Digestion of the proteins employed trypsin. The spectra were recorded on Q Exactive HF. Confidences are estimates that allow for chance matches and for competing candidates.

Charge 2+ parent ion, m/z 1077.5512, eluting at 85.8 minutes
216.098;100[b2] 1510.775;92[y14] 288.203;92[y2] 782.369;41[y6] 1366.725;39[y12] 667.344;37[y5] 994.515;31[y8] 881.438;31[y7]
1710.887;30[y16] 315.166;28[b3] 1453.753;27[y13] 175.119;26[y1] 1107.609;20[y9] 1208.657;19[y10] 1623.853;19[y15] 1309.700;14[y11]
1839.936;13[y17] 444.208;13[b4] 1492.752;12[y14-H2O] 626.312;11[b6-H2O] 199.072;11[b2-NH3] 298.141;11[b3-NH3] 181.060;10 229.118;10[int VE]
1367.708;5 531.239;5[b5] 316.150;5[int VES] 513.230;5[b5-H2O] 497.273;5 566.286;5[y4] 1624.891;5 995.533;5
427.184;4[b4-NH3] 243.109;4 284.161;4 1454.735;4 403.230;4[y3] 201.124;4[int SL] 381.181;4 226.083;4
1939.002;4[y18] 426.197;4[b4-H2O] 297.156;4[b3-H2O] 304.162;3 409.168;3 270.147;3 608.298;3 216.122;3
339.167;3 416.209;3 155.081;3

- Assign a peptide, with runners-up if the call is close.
  SQVESLGSGTTLLVDTYDIR
Assignment confidence: 99%

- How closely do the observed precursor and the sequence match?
  Taking 1077.5499 as the calculated m/z, the error equals +1.2 ppm.

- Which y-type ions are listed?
  y1, y2, y3, y4, y5, y6, y7, y8, y9, y10, y11, y12, y13, y14, y15, y16, y17 and y18.